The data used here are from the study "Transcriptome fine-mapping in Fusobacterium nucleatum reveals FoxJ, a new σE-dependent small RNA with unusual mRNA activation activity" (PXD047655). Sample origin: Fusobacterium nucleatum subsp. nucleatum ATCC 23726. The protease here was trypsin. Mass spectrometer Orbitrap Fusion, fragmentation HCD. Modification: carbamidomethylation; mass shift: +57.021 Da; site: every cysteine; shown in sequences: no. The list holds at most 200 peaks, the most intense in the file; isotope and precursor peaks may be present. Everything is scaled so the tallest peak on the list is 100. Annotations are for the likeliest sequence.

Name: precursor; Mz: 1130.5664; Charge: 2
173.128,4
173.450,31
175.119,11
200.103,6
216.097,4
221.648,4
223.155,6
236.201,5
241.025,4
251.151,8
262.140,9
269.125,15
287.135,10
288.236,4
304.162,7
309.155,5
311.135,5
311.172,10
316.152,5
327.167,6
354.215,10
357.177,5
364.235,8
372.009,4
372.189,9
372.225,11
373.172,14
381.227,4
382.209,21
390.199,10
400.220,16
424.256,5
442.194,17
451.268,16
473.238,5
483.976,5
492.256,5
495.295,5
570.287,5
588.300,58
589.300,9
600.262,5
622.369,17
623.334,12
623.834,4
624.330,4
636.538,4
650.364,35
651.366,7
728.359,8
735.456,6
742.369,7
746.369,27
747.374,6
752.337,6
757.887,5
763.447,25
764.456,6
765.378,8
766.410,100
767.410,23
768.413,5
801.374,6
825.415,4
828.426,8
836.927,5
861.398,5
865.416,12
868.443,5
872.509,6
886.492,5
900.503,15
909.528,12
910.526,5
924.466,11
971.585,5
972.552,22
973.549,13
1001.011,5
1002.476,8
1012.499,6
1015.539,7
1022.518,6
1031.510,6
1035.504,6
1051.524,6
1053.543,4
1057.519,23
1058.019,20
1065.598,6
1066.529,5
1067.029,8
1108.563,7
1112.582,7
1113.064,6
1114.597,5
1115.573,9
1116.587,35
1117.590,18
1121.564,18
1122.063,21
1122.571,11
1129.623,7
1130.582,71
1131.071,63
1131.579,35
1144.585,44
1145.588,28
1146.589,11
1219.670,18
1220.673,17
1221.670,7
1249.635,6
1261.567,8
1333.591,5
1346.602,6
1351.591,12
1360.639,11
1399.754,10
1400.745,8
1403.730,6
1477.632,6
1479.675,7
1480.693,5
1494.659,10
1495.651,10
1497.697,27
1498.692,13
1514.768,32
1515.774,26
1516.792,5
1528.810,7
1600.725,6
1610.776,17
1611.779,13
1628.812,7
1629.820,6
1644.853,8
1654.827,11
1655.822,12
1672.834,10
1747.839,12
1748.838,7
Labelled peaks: 262.140 [y2 +DK], 390.199 [y3 +Q], 588.300 [y5 +PT], 746.369 [y7 +GT], 861.398 [y8 +D], 1261.567 [y11 +RED], 1360.639 [y12 +V], 1497.697 [y13 +H], 1610.776 [y14 +L], 1747.839 [y15 +H], 200.103 [b3 +AGA], 287.135 [b4 +S], 400.220 [b5 +I], 650.364 [b7 +IH], 763.447 [b8 +L], 900.503 [b9 +H], 1399.754 [b13], 1514.768 [b14 +D], 757.887 [b14++], 1672.834 [b16 +GT], 836.927 [b16++], 1057.519 [b20++], 372.189 [y3-H2O], 373.172 [y3-NH3], 473.238 [y4-H2O], 570.287 [y5-H2O], 728.359 [y7-H2O], 1479.675 [y13-H2O], 865.416 [y15-H2O++], 1022.518 [y18-NH3++], 269.125 [b4-H2O], 382.209 [b5-H2O], 495.295 [b6-H2O], 1654.827 [b16-H2O], 1655.822 [b16-NH3], 372.225 [a5], 622.369 [a7], 735.456 [a8], 872.509 [a9], 1644.853 [a16], 1121.564 [prec-H2O++], 216.097 [internal GAS], 223.155 [internal IH-CO], 251.151 [internal IH], 309.155 [internal PTQ-H2O], 327.167 [internal PTQ], 357.177 [internal GTPT], 364.235 [internal IIH], 442.194 [internal PTQD], 451.268 [internal SIIH], 589.300 [y5 isotope], 651.366 [b7 isotope], 747.374 [y7 isotope], 764.456 [b8 isotope], 1058.019 [b20++ isotope], 1122.063 [prec-H2O++ isotope], 1122.571 [prec-H2O++ 2nd isotope], 1400.745 [b13 isotope], 1498.692 [y13 isotope], 1515.774 [b14 isotope], 1611.779 [y14 isotope], 1748.838 [y15 isotope]
Top candidate: AGASIIHLHVREDDGTPTQDK [0.99]
Modified residues: none | Calculated mass: 2259.1244 Da | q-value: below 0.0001 | From protein: 3-keto-5-aminohexanoate cleavage enzyme (kce, Q8RHX2) | Precursor neutral mass: 2259.118 Da